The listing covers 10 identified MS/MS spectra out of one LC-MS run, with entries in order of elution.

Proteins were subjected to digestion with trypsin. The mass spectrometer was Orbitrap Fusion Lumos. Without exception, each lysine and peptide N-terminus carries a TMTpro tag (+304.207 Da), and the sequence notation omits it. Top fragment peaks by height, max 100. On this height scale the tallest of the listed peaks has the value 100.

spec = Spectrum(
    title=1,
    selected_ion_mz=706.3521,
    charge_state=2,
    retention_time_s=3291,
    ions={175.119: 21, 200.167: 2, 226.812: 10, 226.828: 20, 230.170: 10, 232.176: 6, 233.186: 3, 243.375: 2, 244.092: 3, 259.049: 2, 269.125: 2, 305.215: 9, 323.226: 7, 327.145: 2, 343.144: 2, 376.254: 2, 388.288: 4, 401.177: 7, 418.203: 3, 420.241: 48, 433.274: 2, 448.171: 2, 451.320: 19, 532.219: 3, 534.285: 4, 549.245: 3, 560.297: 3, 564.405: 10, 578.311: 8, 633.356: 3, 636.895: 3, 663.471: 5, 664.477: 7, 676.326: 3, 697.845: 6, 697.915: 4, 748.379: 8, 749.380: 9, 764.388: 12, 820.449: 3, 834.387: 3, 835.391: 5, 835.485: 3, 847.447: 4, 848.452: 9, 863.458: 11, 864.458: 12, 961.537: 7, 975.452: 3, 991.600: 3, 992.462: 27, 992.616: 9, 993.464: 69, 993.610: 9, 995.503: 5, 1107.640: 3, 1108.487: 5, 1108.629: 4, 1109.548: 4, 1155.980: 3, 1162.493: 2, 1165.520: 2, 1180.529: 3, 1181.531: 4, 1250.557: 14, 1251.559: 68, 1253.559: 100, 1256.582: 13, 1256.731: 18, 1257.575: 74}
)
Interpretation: DGTWVMNER, probability 0.99
Fragment assignments: {"y1": 175.119, "intact tag": 305.215, "y3-NH3": 401.177, "y3": 418.203, "b1": 420.241, "y4-NH3": 532.219, "y4": 549.245, "b3-H2O": 560.297, "b3": 578.311, "precursor-NH3(2+)": 697.845, "b4": 764.388, "y6": 834.387, "b5": 863.458, "b5 13C": 864.458, "y8": 992.462}

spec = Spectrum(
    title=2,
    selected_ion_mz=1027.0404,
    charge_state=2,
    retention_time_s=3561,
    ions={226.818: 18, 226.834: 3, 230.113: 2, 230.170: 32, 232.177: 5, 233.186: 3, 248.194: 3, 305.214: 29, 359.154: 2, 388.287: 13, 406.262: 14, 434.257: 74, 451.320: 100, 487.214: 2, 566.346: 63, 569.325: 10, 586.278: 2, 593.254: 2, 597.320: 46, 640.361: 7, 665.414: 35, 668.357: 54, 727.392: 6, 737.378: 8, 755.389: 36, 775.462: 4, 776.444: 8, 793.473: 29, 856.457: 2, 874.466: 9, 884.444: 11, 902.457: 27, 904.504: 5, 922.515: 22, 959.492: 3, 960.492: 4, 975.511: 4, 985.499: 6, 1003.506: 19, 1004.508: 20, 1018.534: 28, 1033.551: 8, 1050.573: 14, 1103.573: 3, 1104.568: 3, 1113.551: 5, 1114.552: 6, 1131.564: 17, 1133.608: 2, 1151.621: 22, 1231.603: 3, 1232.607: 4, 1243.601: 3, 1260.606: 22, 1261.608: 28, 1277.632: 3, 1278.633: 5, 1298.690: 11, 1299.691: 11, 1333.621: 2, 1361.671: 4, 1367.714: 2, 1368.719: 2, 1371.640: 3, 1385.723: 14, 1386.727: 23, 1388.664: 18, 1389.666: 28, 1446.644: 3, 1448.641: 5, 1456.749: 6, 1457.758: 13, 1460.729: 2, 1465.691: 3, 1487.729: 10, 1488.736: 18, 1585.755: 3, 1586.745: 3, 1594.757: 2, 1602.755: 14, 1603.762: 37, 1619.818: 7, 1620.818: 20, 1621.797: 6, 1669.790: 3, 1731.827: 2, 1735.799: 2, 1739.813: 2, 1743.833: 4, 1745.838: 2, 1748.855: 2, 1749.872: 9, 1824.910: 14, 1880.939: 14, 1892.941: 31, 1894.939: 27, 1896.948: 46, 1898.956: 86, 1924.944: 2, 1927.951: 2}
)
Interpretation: EYASFTQEQVDK, probability 0.99
Fragment assignments: {"internal TQ": 230.113, "intact tag": 305.214, "internal TQE": 359.154, "a1": 406.262, "b1": 434.257, "y1": 451.320, "internal TQEQ": 487.214, "y2": 566.346, "a2": 569.325, "b2": 597.320, "a3": 640.361, "y3": 665.414, "b3": 668.357, "a4": 727.392, "b4-H2O": 737.378, "b4": 755.389, "y4-H2O": 775.462, "y4-NH3": 776.444, "y4": 793.473, "a5": 874.466, "b5-H2O": 884.444, "b5": 902.457, "y5-H2O": 904.504, "y5": 922.515, "a6": 975.511, "b6-H2O": 985.499, "b6": 1003.506, "b6 13C": 1004.508, "precursor-NH3(2+)": 1018.534, "y6-NH3": 1033.551, "y6": 1050.573, "a7": 1103.573, "a7 13C": 1104.568, "b7-H2O": 1113.551, "b7-H2O 13C": 1114.552, "b7": 1131.564, "y7-H2O": 1133.608, "y7": 1151.621, "a8": 1232.607, "b8": 1260.606, "b8 13C": 1261.608, "y8": 1298.690, "y8 13C": 1299.691, "y9-H2O": 1367.714, "y9-H2O 13C": 1368.719, "b9-NH3": 1371.640, "y9": 1385.723, "y9 13C": 1386.727, "b9": 1388.664, "b9 13C": 1389.666, "y10": 1456.749, "b10": 1487.729, "b11": 1602.755, "y11": 1619.818}

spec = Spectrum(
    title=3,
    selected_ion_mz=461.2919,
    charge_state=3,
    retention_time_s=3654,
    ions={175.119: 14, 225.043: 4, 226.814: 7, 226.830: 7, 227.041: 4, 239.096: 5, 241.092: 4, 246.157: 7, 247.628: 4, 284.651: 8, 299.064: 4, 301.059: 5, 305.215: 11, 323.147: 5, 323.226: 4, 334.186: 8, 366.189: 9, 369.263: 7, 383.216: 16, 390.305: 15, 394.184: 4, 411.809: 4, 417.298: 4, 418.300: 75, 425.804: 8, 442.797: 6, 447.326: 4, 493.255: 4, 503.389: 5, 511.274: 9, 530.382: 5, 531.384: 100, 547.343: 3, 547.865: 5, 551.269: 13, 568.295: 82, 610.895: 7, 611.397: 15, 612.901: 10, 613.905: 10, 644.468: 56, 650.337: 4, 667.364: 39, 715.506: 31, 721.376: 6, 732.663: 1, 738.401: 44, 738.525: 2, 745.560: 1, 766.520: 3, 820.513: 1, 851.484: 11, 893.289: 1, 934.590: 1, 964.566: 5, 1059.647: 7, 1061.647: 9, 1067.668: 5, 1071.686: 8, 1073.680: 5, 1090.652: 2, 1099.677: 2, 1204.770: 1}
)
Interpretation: IILAVGQHAR, probability 0.99
Fragment assignments: {"y1": 175.119, "y2": 246.157, "y4-NH3(2+)": 247.628, "y5(2+)": 284.651, "intact tag": 305.215, "internal GQH": 323.147, "y6(2+)": 334.186, "y3-NH3": 366.189, "y3": 383.216, "a1": 390.305, "internal GQHA": 394.184, "b1": 418.300, "a2": 503.389, "y4": 511.274, "b2": 531.384, "y5-NH3": 551.269, "y5": 568.295, "b3": 644.468, "y6-NH3": 650.337, "y6": 667.364, "b4": 715.506, "y7-NH3": 721.376, "y7": 738.401, "y8": 851.484, "y9": 964.566}

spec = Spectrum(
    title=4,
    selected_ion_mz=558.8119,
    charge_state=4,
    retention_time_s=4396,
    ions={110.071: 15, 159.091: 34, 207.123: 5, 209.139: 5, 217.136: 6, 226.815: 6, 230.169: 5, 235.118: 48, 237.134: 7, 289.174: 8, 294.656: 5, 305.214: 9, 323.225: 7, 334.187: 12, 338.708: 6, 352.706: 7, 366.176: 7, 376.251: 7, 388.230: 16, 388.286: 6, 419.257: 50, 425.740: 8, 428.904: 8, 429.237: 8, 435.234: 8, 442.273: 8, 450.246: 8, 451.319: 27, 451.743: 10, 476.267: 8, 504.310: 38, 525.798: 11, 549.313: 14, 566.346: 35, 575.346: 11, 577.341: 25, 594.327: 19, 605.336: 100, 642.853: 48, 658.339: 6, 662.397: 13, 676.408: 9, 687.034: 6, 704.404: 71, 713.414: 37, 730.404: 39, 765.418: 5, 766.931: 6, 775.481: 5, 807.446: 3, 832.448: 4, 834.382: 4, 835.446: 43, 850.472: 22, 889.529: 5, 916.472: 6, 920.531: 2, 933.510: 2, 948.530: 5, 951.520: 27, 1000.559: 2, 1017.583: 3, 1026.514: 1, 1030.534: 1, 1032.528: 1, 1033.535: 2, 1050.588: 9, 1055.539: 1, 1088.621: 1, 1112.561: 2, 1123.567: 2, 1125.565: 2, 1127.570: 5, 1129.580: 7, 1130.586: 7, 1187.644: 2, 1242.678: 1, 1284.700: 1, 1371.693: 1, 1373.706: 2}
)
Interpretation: NWVMIPHVTHFDK, probability 0.99
Fragment assignments: {"imm. H": 110.071, "imm. W": 159.091, "internal PH-CO": 207.123, "internal HV-CO": 209.139, "internal PH": 235.118, "internal HV": 237.134, "intact tag": 305.214, "internal PHV": 334.187, "b1": 419.257, "y4(2+)": 425.740, "y8(3+)": 428.904, "y8(3+) 13C": 429.237, "internal PHVT": 435.234, "y1": 451.319, "y5(2+)": 476.267, "y6(2+)": 525.798, "y2": 566.346, "a2": 577.341, "y7(2+)": 594.327, "b2": 605.336, "y8(2+)": 642.853, "a3": 676.408, "b3": 704.404, "y3": 713.414, "a4": 807.446, "b4": 835.446, "y4": 850.472, "a5": 920.531, "y5-H2O": 933.510, "b5": 948.530, "y5": 951.520, "y6": 1050.588, "y7": 1187.644, "y8": 1284.700}
Looks chimeric with: HFAQNLIVGFAR [z=3] - y4 450.246, y5 549.313, y6 662.397, y7 775.481, y8 889.529, y9 1017.583, y10 1088.621

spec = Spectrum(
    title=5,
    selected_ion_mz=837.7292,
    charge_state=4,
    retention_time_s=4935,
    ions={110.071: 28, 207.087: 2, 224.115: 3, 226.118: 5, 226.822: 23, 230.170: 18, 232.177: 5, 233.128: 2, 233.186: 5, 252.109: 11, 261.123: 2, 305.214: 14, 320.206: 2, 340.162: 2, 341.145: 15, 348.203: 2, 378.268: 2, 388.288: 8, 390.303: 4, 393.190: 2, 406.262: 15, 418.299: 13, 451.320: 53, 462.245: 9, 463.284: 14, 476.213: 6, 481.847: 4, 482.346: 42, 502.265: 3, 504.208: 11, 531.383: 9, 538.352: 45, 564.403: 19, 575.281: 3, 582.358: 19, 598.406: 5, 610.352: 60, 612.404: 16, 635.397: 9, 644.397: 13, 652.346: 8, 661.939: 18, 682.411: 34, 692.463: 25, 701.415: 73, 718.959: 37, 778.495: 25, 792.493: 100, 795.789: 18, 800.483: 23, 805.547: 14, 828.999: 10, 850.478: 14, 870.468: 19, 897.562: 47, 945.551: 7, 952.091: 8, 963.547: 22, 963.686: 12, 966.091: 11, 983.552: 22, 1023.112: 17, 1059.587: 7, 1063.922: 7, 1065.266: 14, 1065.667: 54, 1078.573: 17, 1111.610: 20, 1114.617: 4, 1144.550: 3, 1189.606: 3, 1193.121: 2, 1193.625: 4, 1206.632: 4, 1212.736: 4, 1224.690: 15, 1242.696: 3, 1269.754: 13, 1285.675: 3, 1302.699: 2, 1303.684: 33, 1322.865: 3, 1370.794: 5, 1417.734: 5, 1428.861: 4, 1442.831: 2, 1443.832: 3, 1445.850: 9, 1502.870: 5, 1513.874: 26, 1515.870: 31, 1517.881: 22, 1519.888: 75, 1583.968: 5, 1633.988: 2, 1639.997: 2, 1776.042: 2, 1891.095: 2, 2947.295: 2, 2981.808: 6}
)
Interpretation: LLKPYVGGFPLHNPQDYVYSK, probability 0.99
Fragment assignments: {"imm. H": 110.071, "internal HN-CO": 224.115, "internal PQ": 226.118, "internal PY-CO": 233.128, "internal HN": 252.109, "internal PY": 261.123, "intact tag": 305.214, "internal NPQ": 340.162, "internal PQD": 341.145, "internal PLH": 348.203, "a1": 390.303, "b1": 418.299, "y1": 451.320, "internal PLHN": 462.245, "b3(2+)": 482.346, "internal PQDY": 504.208, "b2": 531.383, "y2": 538.352, "b5(2+)": 612.404, "b12(3+)": 644.397, "y8(2+)": 652.346, "b6(2+)": 661.939, "b13(3+)": 682.411, "y3": 701.415, "b8(2+)": 718.959, "b9(2+)": 792.493, "b16(3+)": 795.789, "y4": 800.483, "b11(2+)": 897.562, "y5": 963.547, "b3": 963.686, "b12(2+)": 966.091, "b13(2+)": 1023.112, "y6": 1078.573, "y7-NH3": 1189.606, "y18(2+)": 1193.121, "y18(2+) 13C": 1193.625, "y7": 1206.632, "y8-H2O": 1285.675, "y8": 1303.684, "b6": 1322.865, "y9": 1417.734, "b9": 1583.968}
Looks chimeric with: TGFPYIQLK [z=2] - b2 463.284, y2 564.403, b3 610.352, y3 692.463, y4 805.547, b5 870.468, b6 983.552, y6 1065.667, b7 1111.610, y7 1212.736, b8 1224.690, y8 1269.754

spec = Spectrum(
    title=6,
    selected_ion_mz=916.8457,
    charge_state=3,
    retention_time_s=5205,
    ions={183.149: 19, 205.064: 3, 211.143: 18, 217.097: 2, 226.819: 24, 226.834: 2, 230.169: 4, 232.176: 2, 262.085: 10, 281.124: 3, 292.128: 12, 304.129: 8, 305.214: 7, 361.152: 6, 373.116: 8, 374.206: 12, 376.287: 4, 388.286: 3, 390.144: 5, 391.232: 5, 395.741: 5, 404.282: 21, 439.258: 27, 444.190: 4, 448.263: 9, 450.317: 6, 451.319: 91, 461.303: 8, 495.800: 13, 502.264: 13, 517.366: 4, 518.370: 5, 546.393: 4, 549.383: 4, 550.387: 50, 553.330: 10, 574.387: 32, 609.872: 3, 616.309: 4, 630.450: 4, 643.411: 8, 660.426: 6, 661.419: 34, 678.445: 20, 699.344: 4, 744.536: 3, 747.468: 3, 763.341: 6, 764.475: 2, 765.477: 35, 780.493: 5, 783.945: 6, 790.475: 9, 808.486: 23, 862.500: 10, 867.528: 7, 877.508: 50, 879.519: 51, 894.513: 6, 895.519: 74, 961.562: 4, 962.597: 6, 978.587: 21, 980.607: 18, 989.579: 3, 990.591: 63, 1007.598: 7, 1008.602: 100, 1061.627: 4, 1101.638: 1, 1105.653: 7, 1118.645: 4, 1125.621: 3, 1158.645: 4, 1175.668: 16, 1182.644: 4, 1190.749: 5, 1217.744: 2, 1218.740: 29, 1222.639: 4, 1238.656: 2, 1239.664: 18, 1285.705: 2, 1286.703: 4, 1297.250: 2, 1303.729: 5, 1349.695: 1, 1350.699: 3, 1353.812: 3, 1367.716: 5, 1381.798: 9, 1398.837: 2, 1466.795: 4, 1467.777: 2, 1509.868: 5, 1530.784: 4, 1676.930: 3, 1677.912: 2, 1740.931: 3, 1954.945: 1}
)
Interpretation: VGLSFSLPIYQGGM[+15.9949]VNSQVK, probability 0.99
Fragment assignments: {"internal LP-CO": 183.149, "internal GM[+15.9949]": 205.064, "internal LP": 211.143, "internal GGM[+15.9949]": 262.085, "internal YQ": 292.128, "intact tag": 305.214, "internal M[+15.9949]VN": 361.152, "internal PIY": 374.206, "a1": 376.287, "internal QGGM[+15.9949]": 390.144, "b1": 404.282, "y1": 451.319, "b2": 461.303, "internal PIYQ": 502.264, "a3": 546.393, "y2": 550.387, "b3": 574.387, "internal PIYQGG": 616.309, "b4-H2O": 643.411, "b4": 661.419, "y3": 678.445, "y4-H2O": 747.468, "y4": 765.477, "a5": 780.493, "b5-H2O": 790.475, "b5": 808.486, "y5-NH3": 862.500, "a6": 867.528, "b6-H2O": 877.508, "y5": 879.519, "b6": 895.519, "y6-NH3": 961.562, "y6": 978.587, "a7": 980.607, "b7-H2O": 990.591, "b7": 1008.602, "y7-CH4SO": 1061.627, "b8": 1105.653, "y8-CH4SO": 1118.645, "y7": 1125.621, "y9-CH4SO": 1175.668, "y8": 1182.644, "a9": 1190.749, "b9": 1218.740, "y9-NH3": 1222.639, "y9": 1239.664, "y10-CH4SO": 1303.729, "y10-NH3": 1350.699, "a10": 1353.812, "y10": 1367.716, "b10": 1381.798, "y11-CH4SO": 1466.795, "b11": 1509.868, "y11": 1530.784, "y13-CH4SO": 1676.930, "y13": 1740.931}

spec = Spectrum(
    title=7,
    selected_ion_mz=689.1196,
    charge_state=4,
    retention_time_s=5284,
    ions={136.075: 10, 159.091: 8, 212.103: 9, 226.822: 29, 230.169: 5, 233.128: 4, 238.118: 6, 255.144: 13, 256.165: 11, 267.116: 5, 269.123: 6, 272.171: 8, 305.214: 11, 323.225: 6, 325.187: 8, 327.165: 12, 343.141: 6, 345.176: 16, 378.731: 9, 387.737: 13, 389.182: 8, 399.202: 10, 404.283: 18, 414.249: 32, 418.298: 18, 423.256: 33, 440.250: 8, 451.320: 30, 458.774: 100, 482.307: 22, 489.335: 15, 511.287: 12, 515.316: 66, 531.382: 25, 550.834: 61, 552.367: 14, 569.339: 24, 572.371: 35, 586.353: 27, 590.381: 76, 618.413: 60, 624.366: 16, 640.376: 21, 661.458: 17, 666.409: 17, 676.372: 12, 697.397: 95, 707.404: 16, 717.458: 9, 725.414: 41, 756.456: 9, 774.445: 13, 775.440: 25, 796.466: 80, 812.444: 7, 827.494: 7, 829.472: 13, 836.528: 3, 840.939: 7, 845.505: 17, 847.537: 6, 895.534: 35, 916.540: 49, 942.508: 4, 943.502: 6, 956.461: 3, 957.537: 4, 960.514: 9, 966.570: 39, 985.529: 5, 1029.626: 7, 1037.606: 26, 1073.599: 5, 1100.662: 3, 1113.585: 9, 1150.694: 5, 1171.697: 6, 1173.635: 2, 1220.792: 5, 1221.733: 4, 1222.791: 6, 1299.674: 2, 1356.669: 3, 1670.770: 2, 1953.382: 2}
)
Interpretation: VYGTPYQWGPNLLMYNTK, probability 0.90
Fragment assignments: {"imm. Y": 136.075, "imm. W": 159.091, "intact tag": 305.214, "b1": 404.283, "y1": 451.320, "y2": 552.367, "b3": 624.366, "y3": 666.409, "b4-H2O": 707.404, "b4": 725.414, "y4-NH3": 812.444, "y4": 829.472, "y5-H2O": 942.508, "a6": 957.537, "y5": 960.514, "b6": 985.529, "y6": 1073.599, "b7": 1113.585, "b8": 1299.674}
Looks chimeric with: ALTPSAALAAVVGASPLPR [z=3] - y2 272.171, y4 482.307, b2 489.335, y5 569.339, b3 590.381, y6 640.376, y7 697.397, y8 796.466, b6 845.505, y9 895.534, b7 916.540, y10 966.570, b8 1029.626, y11 1037.606, b9 1100.662, y12 1150.694, b10 1171.697, y13 1221.733

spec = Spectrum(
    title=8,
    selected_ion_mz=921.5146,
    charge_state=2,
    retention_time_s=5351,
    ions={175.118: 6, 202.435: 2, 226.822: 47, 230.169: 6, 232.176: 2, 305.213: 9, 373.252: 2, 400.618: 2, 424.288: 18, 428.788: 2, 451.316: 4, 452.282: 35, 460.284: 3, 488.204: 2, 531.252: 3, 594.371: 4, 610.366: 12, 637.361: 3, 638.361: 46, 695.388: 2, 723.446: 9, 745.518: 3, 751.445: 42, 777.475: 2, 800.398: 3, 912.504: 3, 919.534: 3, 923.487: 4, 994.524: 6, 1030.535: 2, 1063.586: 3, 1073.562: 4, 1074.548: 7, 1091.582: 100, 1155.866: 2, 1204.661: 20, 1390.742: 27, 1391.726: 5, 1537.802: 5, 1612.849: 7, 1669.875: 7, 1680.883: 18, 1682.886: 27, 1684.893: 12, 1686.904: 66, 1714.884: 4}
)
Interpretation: FWLPAGSFATSVVR, probability 0.99
Fragment assignments: {"y1": 175.118, "intact tag": 305.213, "y3": 373.252, "a1": 424.288, "b1": 452.282, "y4": 460.284, "internal PAGSFA": 531.252, "a2": 610.366, "b2": 638.361, "a3": 723.446, "b3": 751.445, "precursor-H2O(2+)": 912.504, "b5": 919.534, "y9": 923.487, "y10": 994.524, "b7": 1063.586, "y11-H2O": 1073.562, "y11-NH3": 1074.548, "y11": 1091.582, "y12": 1204.661, "y13": 1390.742}

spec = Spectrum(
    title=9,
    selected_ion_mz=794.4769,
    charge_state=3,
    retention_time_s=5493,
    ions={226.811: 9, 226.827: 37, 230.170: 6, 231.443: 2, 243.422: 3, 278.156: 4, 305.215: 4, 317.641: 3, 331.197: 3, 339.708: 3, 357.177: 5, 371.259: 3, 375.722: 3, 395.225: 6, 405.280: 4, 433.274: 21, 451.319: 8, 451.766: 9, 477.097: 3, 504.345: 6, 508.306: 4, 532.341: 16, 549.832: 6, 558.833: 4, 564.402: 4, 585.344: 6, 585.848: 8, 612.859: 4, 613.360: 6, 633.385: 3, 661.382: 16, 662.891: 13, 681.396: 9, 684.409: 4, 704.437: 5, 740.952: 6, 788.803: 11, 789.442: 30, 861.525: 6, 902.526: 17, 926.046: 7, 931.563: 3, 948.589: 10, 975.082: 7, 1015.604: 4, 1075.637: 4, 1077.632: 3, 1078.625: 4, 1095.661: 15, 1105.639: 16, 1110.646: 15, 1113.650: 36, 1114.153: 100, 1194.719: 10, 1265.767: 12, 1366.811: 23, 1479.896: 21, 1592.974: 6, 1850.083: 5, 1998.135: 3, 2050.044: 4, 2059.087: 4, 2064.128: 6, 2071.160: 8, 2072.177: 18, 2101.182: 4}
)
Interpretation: QVEQILTAVFNINKR, probability 0.99
Fragment assignments: {"intact tag": 305.215, "internal VEQ": 357.177, "a1": 405.280, "b1": 433.274, "a2": 504.345, "b2": 532.341, "y8(2+)": 633.385, "b3": 661.382, "y3-NH3": 704.437, "precursor-NH3(3+)": 788.803, "b4": 789.442, "b5": 902.526, "y5-NH3": 931.563, "y5": 948.589, "y14(2+)": 975.082, "b6": 1015.604, "y6-NH3": 1078.625, "y6": 1095.661, "y7": 1194.719, "y8": 1265.767, "y9": 1366.811, "y10": 1479.896, "y11": 1592.974, "y13": 1850.083}

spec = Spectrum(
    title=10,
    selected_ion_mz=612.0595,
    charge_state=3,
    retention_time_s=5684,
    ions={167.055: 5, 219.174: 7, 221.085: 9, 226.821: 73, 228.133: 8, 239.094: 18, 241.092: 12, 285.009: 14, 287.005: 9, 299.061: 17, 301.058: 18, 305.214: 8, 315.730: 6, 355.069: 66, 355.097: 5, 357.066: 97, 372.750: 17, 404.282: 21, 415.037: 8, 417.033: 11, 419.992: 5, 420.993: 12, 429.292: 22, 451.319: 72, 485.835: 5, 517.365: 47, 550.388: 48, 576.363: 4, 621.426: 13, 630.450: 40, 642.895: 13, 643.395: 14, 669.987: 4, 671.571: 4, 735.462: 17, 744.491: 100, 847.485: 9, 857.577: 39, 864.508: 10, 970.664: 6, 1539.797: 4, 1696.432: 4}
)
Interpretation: VLINLLENAVK, probability 0.99
Fragment assignments: {"internal IN": 228.133, "intact tag": 305.214, "b1": 404.282, "y1": 451.319, "b2": 517.365, "y2": 550.388, "y3": 621.426, "b3": 630.450, "y4": 735.462, "b4": 744.491, "y5-NH3": 847.485, "b5": 857.577, "y5": 864.508, "b6": 970.664}